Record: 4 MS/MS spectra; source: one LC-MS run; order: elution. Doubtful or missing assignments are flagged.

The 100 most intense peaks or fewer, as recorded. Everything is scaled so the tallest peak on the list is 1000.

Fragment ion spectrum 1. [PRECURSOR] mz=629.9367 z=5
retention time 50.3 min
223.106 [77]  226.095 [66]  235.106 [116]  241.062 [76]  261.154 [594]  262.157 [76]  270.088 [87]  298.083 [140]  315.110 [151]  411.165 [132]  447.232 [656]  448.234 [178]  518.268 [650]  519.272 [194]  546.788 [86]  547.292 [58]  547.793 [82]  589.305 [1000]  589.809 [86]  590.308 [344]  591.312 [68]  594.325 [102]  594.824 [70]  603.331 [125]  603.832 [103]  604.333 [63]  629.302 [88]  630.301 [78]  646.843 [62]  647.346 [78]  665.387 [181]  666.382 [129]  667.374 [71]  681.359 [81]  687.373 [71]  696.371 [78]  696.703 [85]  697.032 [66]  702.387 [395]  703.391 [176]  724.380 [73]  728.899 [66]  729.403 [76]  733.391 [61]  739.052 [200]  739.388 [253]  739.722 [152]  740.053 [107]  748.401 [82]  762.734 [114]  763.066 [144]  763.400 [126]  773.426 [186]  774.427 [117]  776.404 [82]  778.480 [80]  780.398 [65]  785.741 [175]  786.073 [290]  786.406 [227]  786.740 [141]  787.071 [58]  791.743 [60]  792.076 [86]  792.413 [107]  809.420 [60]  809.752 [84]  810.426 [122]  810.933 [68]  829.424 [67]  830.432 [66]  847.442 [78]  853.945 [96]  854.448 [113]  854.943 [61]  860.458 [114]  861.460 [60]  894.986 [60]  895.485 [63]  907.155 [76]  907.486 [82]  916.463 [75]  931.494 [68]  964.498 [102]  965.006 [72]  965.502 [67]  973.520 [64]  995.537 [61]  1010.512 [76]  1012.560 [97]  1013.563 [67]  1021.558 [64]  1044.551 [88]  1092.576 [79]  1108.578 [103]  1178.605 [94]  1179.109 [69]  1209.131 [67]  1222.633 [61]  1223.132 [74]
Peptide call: (cam)-C(cam)PLPRPWKLSFSYGRALQASALAAWGGK, uncertain
Fragment matches: int(SF) 235.11, y3+ 261.15, y3+ isotope 262.16, b2+ 315.11, y4+ 447.23, y4+ isotope 448.23, y5+ 518.27, y5+ isotope 519.27, b8++ 546.79, b8++ isotope 547.29, y6+ 589.31, y6+ isotope 590.31, y6+ 2nd isotope 591.31, b9-H2O++ 594.33, b9-H2O++ isotope 594.82, b9++ 603.33, b9++ isotope 603.83, b9++ 2nd isotope 604.33, b10++ 646.84, b10++ isotope 647.35, int(PRPWK) 665.39, b17+++ 696.37, b17+++ isotope 696.70, b17+++ 2nd isotope 697.03, y7+ 702.39, y7+ isotope 703.39, y15++ 728.90, y15++ isotope 729.40, b18+++ 739.05, b18+++ isotope 739.39, b18+++ 2nd isotope 739.72, b18+++ 3rd isotope 740.05, b19+++ 762.73, b19+++ isotope 763.07, b19+++ 2nd isotope 763.40, y8+ 773.43, y8+ isotope 774.43, b20+++ 791.74, b20+++ isotope 792.08, b20+++ 2nd isotope 792.41, y16++ 810.43, y16++ isotope 810.93, y17++ 853.95, y17++ isotope 854.45, y17++ 2nd isotope 854.94, y9+ 860.46, y9+ isotope 861.46, y10+ 931.49, b8+ 1092.58, b20-NH3++ 1178.61, b20-NH3++ isotope 1179.11, b21++ 1222.63, b21++ isotope 1223.13

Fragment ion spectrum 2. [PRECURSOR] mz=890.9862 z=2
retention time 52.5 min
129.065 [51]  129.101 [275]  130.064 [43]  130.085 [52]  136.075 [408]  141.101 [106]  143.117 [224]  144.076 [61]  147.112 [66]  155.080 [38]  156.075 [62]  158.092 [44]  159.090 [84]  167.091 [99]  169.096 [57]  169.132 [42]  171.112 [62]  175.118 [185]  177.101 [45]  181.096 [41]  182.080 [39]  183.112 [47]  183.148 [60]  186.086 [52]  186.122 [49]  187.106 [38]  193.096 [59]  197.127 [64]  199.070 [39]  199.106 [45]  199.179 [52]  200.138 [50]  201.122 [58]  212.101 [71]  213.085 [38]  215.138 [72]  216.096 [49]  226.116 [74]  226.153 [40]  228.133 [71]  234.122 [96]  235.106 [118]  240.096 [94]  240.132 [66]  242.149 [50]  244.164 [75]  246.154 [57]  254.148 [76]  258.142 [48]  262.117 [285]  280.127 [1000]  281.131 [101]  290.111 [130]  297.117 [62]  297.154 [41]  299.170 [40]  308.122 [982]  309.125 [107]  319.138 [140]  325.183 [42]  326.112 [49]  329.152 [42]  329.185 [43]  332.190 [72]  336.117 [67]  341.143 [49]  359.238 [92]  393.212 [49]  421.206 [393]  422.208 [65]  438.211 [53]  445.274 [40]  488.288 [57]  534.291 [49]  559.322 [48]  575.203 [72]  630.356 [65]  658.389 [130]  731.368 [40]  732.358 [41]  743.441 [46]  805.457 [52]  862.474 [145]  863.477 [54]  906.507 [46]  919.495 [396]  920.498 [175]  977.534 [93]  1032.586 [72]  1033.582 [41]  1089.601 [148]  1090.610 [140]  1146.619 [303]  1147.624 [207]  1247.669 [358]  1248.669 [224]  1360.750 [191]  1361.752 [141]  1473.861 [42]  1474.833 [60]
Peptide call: (cam)-SYIITGGLGGFGLELAR, favoured
Fragment matches: imm. Y 136.08, int(GL-CO) 143.12, y1-NH3+ 158.09, int(GL) 171.11, y1+ 175.12, int(IT-H2O) 197.13, int(IT) 215.14, int(TGG) 216.10, int(GGL) 228.13, y2+ 246.15, int(GGF) 262.12, a2+ 280.13, a2+ isotope 281.13, b2-H2O+ 290.11, b2+ 308.12, b2+ isotope 309.13, int(GGFG) 319.14, y3+ 359.24, a3+ 393.21, b3+ 421.21, b3+ isotope 422.21, y4+ 488.29, b4+ 534.29, y6+ 658.39, b7-H2O+ 731.37, y7+ 805.46, b8+ 862.47, b8+ isotope 863.48, b9+ 919.50, b9+ isotope 920.50, y10+ 1032.59, y10+ isotope 1033.58, y11+ 1089.60, y11+ isotope 1090.61, y12+ 1146.62, y12+ isotope 1147.62, y13+ 1247.67, y13+ isotope 1248.67, y14+ 1360.75, y14+ isotope 1361.75

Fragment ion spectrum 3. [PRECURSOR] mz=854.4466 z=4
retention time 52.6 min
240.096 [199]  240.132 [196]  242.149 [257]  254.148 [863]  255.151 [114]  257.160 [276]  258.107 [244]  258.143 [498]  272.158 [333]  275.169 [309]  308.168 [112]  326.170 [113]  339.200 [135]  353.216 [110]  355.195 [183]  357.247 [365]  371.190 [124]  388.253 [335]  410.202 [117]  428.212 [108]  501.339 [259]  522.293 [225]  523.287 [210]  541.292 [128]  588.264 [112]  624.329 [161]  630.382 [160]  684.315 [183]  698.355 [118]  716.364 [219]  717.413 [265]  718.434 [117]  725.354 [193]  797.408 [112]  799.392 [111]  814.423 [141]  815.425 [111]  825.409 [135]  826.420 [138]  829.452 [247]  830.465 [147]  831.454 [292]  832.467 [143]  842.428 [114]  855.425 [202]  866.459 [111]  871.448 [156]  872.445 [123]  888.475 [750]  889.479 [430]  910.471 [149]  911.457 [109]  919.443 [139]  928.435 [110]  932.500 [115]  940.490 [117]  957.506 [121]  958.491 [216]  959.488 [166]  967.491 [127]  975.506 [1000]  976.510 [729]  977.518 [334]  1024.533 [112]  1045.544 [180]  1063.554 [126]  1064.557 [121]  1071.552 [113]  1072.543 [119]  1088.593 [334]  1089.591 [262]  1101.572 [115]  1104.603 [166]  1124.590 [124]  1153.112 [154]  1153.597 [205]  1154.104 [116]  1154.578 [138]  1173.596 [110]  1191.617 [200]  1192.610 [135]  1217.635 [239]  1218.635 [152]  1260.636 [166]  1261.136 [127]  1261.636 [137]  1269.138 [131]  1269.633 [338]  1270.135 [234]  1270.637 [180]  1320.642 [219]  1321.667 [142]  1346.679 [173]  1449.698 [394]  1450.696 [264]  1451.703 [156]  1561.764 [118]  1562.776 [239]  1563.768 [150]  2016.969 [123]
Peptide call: (cam)-LTGLTSSIPDMILGHLFSQEELSGNSELIQK, favoured
Fragment matches: b2-H2O+ 254.15, b2-H2O+ isotope 255.15, y2-H2O+ 257.16, y2-NH3+ 258.14, b2+ 272.16, y2+ 275.17, int(LGH) 308.17, int(IPD) 326.17, y3+ 388.25, y4+ 501.34, y5+ 630.38, y6+ 717.41, b15++ 797.41, y7-NH3+ 814.42, y7-NH3+ isotope 815.43, y7+ 831.45, y8-NH3+ 871.45, y8-NH3+ isotope 872.45, y8+ 888.48, y8+ isotope 889.48, y16++ 911.46, y9-H2O+ 957.51, y9-NH3+ 958.49, y9-NH3+ isotope 959.49, y9+ 975.51, y9+ isotope 976.51, y9+ 2nd isotope 977.52, b10-H2O+ 1024.53, y10-NH3+ 1071.55, y10+ 1088.59, y10+ isotope 1089.59, y11+ 1217.64, y11+ isotope 1218.64, y12+ 1346.68, y14+ 1561.76

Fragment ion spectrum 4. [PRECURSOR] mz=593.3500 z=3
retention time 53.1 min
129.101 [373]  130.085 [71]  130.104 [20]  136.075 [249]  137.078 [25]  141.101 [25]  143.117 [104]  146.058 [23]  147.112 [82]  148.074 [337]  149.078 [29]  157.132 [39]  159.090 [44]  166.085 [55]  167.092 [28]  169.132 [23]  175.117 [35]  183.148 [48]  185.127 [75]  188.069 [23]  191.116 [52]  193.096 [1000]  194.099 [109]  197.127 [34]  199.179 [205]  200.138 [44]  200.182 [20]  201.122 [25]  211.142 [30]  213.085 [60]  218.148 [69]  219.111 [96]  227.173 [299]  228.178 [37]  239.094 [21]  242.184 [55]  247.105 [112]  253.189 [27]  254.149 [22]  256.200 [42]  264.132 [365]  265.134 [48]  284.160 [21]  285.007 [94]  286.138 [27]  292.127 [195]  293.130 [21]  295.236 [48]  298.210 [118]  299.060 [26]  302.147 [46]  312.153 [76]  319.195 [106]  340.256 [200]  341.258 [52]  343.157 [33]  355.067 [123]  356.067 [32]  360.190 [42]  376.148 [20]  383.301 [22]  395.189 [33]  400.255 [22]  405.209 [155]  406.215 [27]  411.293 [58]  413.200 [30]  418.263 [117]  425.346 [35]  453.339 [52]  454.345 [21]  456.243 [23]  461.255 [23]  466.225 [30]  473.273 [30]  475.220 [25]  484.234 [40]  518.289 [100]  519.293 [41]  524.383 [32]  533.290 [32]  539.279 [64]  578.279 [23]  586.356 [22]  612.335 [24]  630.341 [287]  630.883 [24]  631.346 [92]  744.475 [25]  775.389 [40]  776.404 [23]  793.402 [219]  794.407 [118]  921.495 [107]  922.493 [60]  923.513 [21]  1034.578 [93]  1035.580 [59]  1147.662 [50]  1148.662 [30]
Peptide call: (cam)-YALLLLLKYPDVTAK, favoured
Fragment matches: y1-H2O+ 129.10, y1-NH3+ 130.09, y1-H2O+ isotope 130.10, imm. Y 136.08, imm. Y isotope 137.08, y1+ 147.11, int(AL-CO) 157.13, int(AL) 185.13, a1+ 193.10, a1+ isotope 194.10, int(LL-CO) 199.18, y2-H2O+ 200.14, int(LL-CO) isotope 200.18, y2-NH3+ 201.12, int(PD) 213.09, y2+ 218.15, int(LL) 227.17, int(LL) isotope 228.18, int(LK) 242.18, a2+ 264.13, a2+ isotope 265.13, b2+ 292.13, b2+ isotope 293.13, int(ALL) 298.21, int(PDV) 312.15, y3+ 319.20, int(LLL) 340.26, int(LLL) isotope 341.26, int(YPD) 376.15, y4-H2O+ 400.26, b3+ 405.21, b3+ isotope 406.22, int(ALLL) 411.29, int(PDVT) 413.20, y4+ 418.26, int(LLLL) 453.34, int(LLLL) isotope 454.35, y8++ 461.26, int(PDVTA) 484.23, b4+ 518.29, b4+ isotope 519.29, y5+ 533.29, y6-H2O+ 612.34, y6+ 630.34, y6+ isotope 631.35, y7-H2O+ 775.39, y7+ 793.40, y7+ isotope 794.41, y8+ 921.50, y8+ isotope 922.49, y9+ 1034.58, y9+ isotope 1035.58, y10+ 1147.66, y10+ isotope 1148.66

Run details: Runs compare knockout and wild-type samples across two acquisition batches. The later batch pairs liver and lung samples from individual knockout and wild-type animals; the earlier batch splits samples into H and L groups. Recorded for this sample: genotype: wild type. Peptides were produced with trypsin as the protease. The data were collected using HCD fragmentation.